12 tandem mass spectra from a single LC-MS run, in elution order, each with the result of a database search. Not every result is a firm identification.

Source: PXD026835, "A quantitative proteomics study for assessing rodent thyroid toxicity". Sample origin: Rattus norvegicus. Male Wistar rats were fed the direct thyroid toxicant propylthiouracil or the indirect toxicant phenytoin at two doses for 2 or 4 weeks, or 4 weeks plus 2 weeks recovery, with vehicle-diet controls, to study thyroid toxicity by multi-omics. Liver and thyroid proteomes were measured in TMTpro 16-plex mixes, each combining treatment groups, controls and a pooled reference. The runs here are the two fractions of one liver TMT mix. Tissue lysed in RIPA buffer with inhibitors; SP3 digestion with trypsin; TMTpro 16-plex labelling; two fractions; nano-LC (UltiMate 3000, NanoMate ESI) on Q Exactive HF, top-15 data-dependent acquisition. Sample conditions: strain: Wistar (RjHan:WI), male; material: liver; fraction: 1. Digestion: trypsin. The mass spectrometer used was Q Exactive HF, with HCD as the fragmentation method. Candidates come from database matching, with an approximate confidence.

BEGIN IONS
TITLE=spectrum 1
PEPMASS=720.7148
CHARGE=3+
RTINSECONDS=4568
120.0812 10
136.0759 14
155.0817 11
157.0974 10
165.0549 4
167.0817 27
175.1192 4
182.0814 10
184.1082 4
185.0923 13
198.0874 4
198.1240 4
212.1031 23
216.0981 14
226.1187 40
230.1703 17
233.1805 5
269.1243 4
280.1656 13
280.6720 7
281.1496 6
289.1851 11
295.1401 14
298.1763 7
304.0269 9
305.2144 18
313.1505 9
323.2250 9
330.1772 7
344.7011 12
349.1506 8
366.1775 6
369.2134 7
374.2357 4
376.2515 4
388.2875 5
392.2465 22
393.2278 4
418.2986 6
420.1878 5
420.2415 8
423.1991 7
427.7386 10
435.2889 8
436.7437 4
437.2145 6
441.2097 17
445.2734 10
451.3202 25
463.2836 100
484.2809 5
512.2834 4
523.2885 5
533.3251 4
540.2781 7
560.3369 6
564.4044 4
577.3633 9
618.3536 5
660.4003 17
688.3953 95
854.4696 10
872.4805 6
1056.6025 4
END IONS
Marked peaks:
- 182.0814: y1
- 281.1496: y2
- 392.2465: b1
- 463.2836: b2
- 560.3369: b3
- 688.3953: b4
- 872.4805: b6
- 1056.6025: b8
- 445.2734: b2-H2O
- 854.4696: b6-H2O
- 435.2889: a2
- 660.4003: a4
- 198.0874: int. GAS-H2O
- 216.0981: int. GAS
- 226.1187: int. PGA
- 269.1243: int. NPG
- 280.1656: int. PSL-H2O
- 295.1401: int. QPS-H2O
- 298.1763: int. PSL
- 313.1505: int. QPS
- 366.1775: int. PNPG
- 369.2134: int. PSLA
- 437.2145: int. PNPGA
- 441.2097: int. PGASQ
- 523.2885: int. PQPSL
- 540.2781: int. PGASQV
- 136.0759: imm. Y
- 305.2144: intact tag
Possible sequences: {"[TMTpro]-SAPQPSLAATPNPGASQVY": "90%"}
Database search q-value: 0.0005
Protein: Xylulose kinase (Xylb, Q3MIF4)

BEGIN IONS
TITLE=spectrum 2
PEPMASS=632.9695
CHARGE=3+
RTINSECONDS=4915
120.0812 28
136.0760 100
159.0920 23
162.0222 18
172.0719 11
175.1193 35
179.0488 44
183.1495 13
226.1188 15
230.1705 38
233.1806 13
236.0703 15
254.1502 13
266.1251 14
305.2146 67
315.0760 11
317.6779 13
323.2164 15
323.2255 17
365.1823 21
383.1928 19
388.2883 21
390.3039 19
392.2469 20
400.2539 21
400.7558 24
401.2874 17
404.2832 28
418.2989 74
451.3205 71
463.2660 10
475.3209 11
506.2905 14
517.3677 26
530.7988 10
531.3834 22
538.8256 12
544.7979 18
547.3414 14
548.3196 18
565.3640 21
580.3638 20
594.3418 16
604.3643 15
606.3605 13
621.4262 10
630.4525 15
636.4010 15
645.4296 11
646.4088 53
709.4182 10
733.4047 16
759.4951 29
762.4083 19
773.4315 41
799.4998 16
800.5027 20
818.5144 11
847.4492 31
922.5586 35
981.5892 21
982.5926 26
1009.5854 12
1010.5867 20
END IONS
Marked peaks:
- 179.0488: y1
- 236.0703: y2
- 418.2989: b1
- 531.3834: b2
- 646.4088: b3
- 759.4951: b4
- 922.5586: b5
- 594.3418: b7++
- 390.3039: a1
- 136.0760: imm. Y
- 305.2146: intact tag
Possible sequences: {"[TMTpro]-ILDIYHQEAC[Carbamidomethyl]NGC[Carbamidomethyl]": "99%"}
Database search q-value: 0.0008
Protein: Carbamoyl-phosphate synthase [ammonia], mitochondrial (Cps1, P07756)

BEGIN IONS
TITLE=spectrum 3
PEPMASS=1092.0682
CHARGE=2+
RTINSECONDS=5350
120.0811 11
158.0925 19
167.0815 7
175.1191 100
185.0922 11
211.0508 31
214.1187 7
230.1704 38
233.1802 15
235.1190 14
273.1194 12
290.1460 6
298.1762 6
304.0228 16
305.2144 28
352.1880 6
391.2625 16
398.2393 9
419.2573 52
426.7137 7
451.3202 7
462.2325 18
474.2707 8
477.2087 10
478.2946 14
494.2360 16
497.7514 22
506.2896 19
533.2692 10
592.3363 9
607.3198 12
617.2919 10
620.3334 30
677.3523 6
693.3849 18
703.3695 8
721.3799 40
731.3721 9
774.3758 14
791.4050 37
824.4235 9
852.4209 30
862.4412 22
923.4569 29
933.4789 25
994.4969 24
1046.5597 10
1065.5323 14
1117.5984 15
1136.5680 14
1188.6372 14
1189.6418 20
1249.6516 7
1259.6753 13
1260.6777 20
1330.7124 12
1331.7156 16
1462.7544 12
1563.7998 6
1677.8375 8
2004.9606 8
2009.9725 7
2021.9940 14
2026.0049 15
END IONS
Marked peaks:
- 175.1191: y1
- 290.1460: y2
- 494.2360: y4
- 607.3198: y5
- 791.4050: y7
- 862.4412: y8
- 933.4789: y9
- 1046.5597: y10
- 1117.5984: y11
- 1188.6372: y12
- 1259.6753: y13
- 1330.7124: y14
- 419.2573: b1
- 506.2896: b2
- 620.3334: b3
- 721.3799: b4
- 852.4209: b5
- 923.4569: b6
- 994.4969: b7
- 1065.5323: b8
- 1136.5680: b9
- 1249.6516: b10
- 158.0925: y1-NH3
- 273.1194: y2-NH3
- 477.2087: y4-NH3
- 774.3758: y7-NH3
- 703.3695: b4-H2O
- 391.2625: a1
- 478.2946: a2
- 592.3363: a3
- 693.3849: a4
- 824.4235: a5
- 167.0815: int. PS-H2O
- 185.0922: int. PS
- 214.1187: int. AAA
- 298.1762: int. PSL
- 617.2919: int. PSLGFD
- 120.0811: imm. F
- 305.2144: intact tag
- 1189.6418: y12 13C
- 1260.6777: y13 13C
- 1331.7156: y14 13C
Possible sequences: {"[TMTpro]-NSNTMAAAALAAPSLGFDR isolated at M+1": "99%"}
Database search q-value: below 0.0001

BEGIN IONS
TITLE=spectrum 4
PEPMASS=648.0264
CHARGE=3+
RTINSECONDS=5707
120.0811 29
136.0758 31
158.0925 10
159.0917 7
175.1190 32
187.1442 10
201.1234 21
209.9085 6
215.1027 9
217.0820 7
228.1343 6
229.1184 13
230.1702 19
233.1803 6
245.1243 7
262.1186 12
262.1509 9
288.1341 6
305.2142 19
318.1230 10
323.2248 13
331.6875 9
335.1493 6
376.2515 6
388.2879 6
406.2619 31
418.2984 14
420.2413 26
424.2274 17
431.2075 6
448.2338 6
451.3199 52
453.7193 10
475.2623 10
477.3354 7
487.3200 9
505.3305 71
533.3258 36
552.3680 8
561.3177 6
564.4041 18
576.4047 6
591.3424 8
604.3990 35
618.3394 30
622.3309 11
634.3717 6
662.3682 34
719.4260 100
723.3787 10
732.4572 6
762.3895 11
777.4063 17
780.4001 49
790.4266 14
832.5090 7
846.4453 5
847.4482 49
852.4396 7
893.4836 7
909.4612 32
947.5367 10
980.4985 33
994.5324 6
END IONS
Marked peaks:
- 175.1190: y1
- 262.1509: y2
- 475.2623: y4
- 622.3309: y5
- 723.3787: y6
- 780.4001: y7
- 893.4836: y8
- 994.5324: y9
- 406.2619: b1
- 505.3305: b2
- 604.3990: b3
- 719.4260: b4
- 832.5090: b5
- 947.5367: b6
- 158.0925: y1-NH3
- 245.1243: y2-NH3
- 762.3895: y7-H2O
- 487.3200: b2-H2O
- 477.3354: a2
- 576.4047: a3
- 201.1234: int. DI-CO
- 215.1027: int. VD
- 217.0820: int. DT
- 229.1184: int. DI
- 262.1186: int. FN
- 120.0811: imm. F
- 305.2142: intact tag
Possible sequences: {"[TMTpro]-TVVDIDTLGTFNVSR isolated at M+1": "99%"}
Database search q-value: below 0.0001

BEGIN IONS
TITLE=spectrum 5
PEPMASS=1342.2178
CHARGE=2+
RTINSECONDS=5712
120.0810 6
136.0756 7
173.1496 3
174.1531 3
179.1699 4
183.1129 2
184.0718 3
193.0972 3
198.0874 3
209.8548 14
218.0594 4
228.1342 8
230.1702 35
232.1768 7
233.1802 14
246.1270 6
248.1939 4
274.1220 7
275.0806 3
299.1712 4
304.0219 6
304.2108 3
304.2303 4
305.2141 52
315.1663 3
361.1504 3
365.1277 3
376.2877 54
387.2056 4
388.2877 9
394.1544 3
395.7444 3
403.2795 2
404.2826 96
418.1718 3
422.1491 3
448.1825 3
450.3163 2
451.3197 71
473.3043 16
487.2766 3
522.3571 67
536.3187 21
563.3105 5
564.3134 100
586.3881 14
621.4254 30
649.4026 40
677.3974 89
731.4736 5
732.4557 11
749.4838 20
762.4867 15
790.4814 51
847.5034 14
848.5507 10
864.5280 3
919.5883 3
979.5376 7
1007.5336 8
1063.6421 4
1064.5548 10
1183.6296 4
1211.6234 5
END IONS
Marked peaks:
- 451.3197: y1
- 522.3571: y2
- 621.4254: y3
- 749.4838: y4
- 848.5507: y5
- 919.5883: y6
- 1063.6421: y8
- 404.2826: b1
- 564.3134: b2
- 677.3974: b3
- 790.4814: b4
- 847.5034: b5
- 1007.5336: b6
- 1064.5548: b7
- 1211.6234: b8
- 731.4736: y4-H2O
- 732.4557: y4-NH3
- 376.2877: a1
- 536.3187: a2
- 649.4026: a3
- 762.4867: a4
- 979.5376: a6
- 1183.6296: a8
- 218.0594: int. GC[Carbamidomethyl]
- 228.1342: int. VQ
- 246.1270: int. C[Carbamidomethyl]L-CO
- 274.1220: int. C[Carbamidomethyl]L
- 275.0806: int. GC[Carbamidomethyl]G
- 299.1712: int. AVQ
- 315.1663: int. GSAV
- 365.1277: int. C[Carbamidomethyl]GF
- 387.2056: int. C[Carbamidomethyl]LI
- 422.1491: int. GC[Carbamidomethyl]GF
- 120.0810: imm. F
- 136.0756: imm. Y
- 305.2141: intact tag
Possible sequences: {"[TMTpro]-VC[Carbamidomethyl]LIGC[Carbamidomethyl]GFSTGYGSAVQVAK[TMTpro] isolated at M+1": "99%"}
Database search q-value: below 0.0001

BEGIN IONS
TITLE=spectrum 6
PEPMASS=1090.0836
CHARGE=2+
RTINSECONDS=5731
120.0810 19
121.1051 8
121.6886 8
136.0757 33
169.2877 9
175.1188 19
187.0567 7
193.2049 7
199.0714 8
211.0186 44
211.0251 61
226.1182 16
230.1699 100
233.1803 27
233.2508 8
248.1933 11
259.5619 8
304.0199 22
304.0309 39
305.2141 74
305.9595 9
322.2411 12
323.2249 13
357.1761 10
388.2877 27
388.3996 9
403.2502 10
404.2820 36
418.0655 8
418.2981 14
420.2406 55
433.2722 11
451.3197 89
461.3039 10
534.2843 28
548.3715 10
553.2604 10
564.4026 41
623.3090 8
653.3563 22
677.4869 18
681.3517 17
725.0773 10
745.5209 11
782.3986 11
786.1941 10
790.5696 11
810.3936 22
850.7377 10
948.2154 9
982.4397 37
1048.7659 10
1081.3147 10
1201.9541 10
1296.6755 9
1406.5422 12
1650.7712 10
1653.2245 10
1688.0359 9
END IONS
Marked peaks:
- 451.3197: y1
- 564.4026: y2
- 677.4869: y3
- 790.5696: y4
- 420.2406: b1
- 534.2843: b2
- 681.3517: b3
- 810.3936: b4
- 982.4397: b6
- 653.3563: a3
- 782.3986: a4
- 357.1761: int. NEL
- 120.0810: imm. F
- 136.0757: imm. Y
- 305.2141: intact tag
Possible sequences: {"[TMTpro]-DNFEGDYNELLLK[TMTpro] isolated at M+1": "99%"}
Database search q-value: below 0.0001
Protein: Tryptophan 2,3-dioxygenase (Tdo2, P21643)

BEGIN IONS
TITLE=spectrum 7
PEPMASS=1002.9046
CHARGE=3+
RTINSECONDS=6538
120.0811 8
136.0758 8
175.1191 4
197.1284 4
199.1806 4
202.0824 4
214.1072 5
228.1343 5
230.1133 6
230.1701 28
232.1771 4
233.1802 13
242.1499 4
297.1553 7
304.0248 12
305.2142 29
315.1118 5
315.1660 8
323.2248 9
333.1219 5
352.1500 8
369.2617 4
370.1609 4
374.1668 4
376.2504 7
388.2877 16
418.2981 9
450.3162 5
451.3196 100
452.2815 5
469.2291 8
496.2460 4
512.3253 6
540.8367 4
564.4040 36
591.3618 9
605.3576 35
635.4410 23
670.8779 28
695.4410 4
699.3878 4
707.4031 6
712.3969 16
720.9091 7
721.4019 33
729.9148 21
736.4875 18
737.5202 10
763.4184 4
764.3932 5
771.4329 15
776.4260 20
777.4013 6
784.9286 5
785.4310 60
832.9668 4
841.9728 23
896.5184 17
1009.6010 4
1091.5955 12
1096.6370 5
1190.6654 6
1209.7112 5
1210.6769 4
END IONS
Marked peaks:
- 451.3196: y1
- 564.4040: y2
- 635.4410: y3
- 736.4875: y4
- 896.5184: y5
- 1009.6010: y6
- 1096.6370: y7
- 1210.6769: y8
- 737.5202: b1
- 369.2617: b1++
- 512.3253: b5++
- 540.8367: b6++
- 1209.7112: b7
- 605.3576: b7++
- 670.8779: b8++
- 721.4019: b9++
- 785.4310: b10++
- 841.9728: b11++
- 712.3969: b9-H2O++
- 776.4260: b10-H2O++
- 832.9668: b11-H2O++
- 202.0824: int. NS
- 228.1343: int. LN
- 230.1133: int. TQ
- 242.1499: int. QL
- 297.1553: int. LNS-H2O
- 315.1118: int. C[Carbamidomethyl]TA-H2O
- 315.1660: int. LNS
- 333.1219: int. C[Carbamidomethyl]TA
- 305.2142: intact tag
Possible sequences: {"[TMTpro]-K[TMTpro]AGGTGEMTQLLNSLC[Carbamidomethyl]TAIK[TMTpro] isolated at M+1": "99%"}
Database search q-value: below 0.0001
Protein: Fructose-1,6-bisphosphatase 1 (Fbp1, P19112)

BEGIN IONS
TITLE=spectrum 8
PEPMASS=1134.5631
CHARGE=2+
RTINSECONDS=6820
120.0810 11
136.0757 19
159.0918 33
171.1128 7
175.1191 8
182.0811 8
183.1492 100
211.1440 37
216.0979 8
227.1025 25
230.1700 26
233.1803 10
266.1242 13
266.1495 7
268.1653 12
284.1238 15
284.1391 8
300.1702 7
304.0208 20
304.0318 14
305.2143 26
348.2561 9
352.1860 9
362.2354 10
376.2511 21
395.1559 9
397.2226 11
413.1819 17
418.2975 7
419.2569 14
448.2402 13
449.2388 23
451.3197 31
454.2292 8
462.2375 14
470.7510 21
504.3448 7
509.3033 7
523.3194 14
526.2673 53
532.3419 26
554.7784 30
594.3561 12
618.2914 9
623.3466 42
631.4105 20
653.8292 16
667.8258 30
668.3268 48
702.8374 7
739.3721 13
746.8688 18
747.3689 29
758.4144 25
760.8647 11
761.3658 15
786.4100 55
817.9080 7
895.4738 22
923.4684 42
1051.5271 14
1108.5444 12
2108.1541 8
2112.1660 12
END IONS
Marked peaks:
- 182.0811: y1
- 352.1860: y3
- 449.2388: y4
- 362.2354: b1
- 509.3033: b2
- 623.3466: b3
- 786.4100: b4
- 923.4684: b5
- 1051.5271: b6
- 1108.5444: b7
- 667.8258: b9++
- 760.8647: b10++
- 758.4144: a4
- 895.4738: a5
- 268.1653: int. PIG
- 284.1238: int. GPE
- 397.2226: int. LWP
- 413.1819: int. PEW
- 526.2673: int. PEWL
- 120.0810: imm. F
- 136.0757: imm. Y
- 159.0918: imm. W
- 305.2143: intact tag
- 668.3268: b9++ 13C
- 761.3658: b10++ 13C
Possible sequences: {"[TMTpro]-GFNYHQGPEWLWPIGY": "99%"}
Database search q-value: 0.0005
Protein: Glycogen debranching enzyme (Agl, A6HVA9)

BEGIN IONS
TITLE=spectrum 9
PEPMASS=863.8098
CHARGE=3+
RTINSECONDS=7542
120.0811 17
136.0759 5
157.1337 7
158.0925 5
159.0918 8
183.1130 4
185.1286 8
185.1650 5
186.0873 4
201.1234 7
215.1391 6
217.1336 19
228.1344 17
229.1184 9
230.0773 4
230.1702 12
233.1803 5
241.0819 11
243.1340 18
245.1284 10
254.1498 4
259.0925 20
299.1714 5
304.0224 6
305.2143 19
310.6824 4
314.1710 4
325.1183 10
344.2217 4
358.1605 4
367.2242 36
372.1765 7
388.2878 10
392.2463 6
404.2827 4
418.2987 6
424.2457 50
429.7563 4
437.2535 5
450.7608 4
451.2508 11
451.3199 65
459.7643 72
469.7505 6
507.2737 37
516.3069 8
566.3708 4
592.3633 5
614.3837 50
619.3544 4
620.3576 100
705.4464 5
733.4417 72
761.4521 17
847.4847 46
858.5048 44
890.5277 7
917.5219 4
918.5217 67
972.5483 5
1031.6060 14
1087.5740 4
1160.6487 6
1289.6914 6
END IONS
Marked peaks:
- 451.3199: y1
- 614.3837: y2
- 761.4521: y3
- 858.5048: y4
- 429.7563: y4++
- 972.5483: y5
- 1087.5740: y6
- 392.2463: b1
- 507.2737: b2
- 620.3576: b3
- 733.4417: b4
- 847.4847: b5
- 918.5217: b6
- 1031.6060: b7
- 1160.6487: b8
- 1289.6914: b9
- 592.3633: a3
- 705.4464: a4
- 890.5277: a6
- 157.1337: int. AL-CO
- 158.0925: int. NA-CO
- 185.1286: int. AL
- 186.0873: int. NA
- 201.1234: int. DL-CO
- 215.1391: int. LE-CO
- 217.1336: int. PF-CO
- 228.1344: int. LN
- 229.1184: int. DL
- 230.0773: int. DN
- 241.0819: int. EE-H2O
- 243.1340: int. LE
- 245.1284: int. PF
- 259.0925: int. EE
- 299.1714: int. LNA
- 314.1710: int. ALE
- 358.1605: int. EEV
- 372.1765: int. LEE
- 120.0811: imm. F
- 136.0759: imm. Y
- 305.2143: intact tag
Possible sequences: {"[TMTpro]-SDLLNALEEVIDNPFYK[TMTpro] isolated at M+1": "99%"}
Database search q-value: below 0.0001
Protein: UDP-glucuronosyltransferase 2B15 (Ugt2b15, P36511)

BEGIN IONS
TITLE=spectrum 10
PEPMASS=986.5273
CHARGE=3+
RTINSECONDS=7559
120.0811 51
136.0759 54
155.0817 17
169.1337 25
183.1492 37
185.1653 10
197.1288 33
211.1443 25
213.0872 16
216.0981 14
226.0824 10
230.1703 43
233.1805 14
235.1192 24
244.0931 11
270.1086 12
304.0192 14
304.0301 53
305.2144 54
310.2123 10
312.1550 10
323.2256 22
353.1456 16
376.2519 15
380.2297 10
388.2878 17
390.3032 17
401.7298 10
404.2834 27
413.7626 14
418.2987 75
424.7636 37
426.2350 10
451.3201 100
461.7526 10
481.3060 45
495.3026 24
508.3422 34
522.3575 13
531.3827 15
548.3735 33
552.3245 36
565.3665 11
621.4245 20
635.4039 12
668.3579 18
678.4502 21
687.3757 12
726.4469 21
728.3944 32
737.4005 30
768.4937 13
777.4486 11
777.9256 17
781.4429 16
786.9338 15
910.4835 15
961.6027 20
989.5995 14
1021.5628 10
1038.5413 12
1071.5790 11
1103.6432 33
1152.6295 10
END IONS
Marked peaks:
- 451.3201: y1
- 508.3422: y2
- 621.4245: y3
- 768.4937: y4
- 376.2519: b1
- 668.3579: b3
- 781.4429: b4
- 910.4835: b5
- 1038.5413: b6
- 120.0811: imm. F
- 136.0759: imm. Y
- 305.2144: intact tag
Possible sequences: {"[TMTpro]-AEYLEQLPGMM[Oxidation]ELFSQFLGK[TMTpro] isolated at M+2": "45%", "[TMTpro]-AEYLEQLPGM[Oxidation]MELFSQFLGK[TMTpro] isolated at M+2": "40%", "another sequence or form": "15%"}
Too few site-determining ions to place the modification firmly.

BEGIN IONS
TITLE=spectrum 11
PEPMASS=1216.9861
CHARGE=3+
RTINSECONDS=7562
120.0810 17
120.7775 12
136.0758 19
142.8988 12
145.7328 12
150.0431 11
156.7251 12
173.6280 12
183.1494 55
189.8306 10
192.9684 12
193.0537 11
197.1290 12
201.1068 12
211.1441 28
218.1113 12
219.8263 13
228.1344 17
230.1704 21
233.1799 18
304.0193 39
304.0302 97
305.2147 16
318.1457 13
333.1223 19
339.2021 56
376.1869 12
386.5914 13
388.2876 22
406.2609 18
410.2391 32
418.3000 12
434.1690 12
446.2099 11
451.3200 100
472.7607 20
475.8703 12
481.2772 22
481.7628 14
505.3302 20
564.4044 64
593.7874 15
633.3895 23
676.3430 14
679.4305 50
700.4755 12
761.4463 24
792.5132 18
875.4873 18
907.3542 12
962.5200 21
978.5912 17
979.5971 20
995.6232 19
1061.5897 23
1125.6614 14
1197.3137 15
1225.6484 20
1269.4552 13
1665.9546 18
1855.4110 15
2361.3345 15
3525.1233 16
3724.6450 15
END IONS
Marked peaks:
- 451.3200: y1
- 564.4044: y2
- 679.4305: y3
- 792.5132: y4
- 978.5912: y5
- 1125.6614: y6
- 406.2609: b1
- 505.3302: b2
- 633.3895: b3
- 761.4463: b4
- 875.4873: b5
- 962.5200: b6
- 1061.5897: b7
- 333.1223: int. TC[Carbamidomethyl]A
- 339.2021: int. PLQ
- 410.2391: int. PLQA
- 434.1690: int. TC[Carbamidomethyl]AT
- 481.2772: int. PLQAA
- 120.0810: imm. F
- 136.0758: imm. Y
- 305.2147: intact tag
- 979.5971: y5 13C
Possible sequences: {"[TMTpro]-TVQQNSVYTC[Carbamidomethyl]ATPLQAALAEAFWIDIK[TMTpro] isolated at M+2": "90%", "[TMTpro]-TVQQNSVYTC[Carbamidomethyl]ATPLQ[Deamidated]AALAEAFWIDIK[TMTpro] isolated at M+1": "5%"}
Deamidation and a 13C precursor both add about 1 Da.
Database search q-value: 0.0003

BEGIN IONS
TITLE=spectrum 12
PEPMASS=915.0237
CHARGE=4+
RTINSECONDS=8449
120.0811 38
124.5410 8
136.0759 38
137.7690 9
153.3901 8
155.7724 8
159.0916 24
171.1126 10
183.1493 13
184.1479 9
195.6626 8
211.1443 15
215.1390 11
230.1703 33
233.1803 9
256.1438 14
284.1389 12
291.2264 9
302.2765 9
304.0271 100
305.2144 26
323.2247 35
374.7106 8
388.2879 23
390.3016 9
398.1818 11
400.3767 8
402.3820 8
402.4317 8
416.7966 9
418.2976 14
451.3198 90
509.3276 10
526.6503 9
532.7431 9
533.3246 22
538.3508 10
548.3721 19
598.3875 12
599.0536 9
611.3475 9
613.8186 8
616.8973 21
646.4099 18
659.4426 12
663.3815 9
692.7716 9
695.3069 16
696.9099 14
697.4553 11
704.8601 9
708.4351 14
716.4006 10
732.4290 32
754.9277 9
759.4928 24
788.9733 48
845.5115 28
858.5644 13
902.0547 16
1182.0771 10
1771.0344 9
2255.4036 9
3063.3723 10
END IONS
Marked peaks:
- 451.3198: y1
- 708.4351: y3
- 616.8973: b6++
- 696.9099: b7++
- 732.4290: b8++
- 788.9733: b9++
- 845.5115: b10++
- 902.0547: b11++
- 398.1818: int. PWN
- 136.0759: imm. Y
- 159.0916: imm. W
- 305.2144: intact tag
Possible sequences: {"[TMTpro]-K[TMTpro]EPLGVC[Carbamidomethyl]AIIIPWNYPLMMLAWK[TMTpro] isolated at M+1": "70%", "[TMTpro]-K[TMTpro]EPLGVC[Carbamidomethyl]AIIIPWN[Deamidated]YPLMMLAWK[TMTpro]": "20%"}
Deamidation and a 13C precursor both add about 1 Da.
Protein: 10-formyltetrahydrofolate dehydrogenase (Aldh1l2, A0A8I5ZRH3)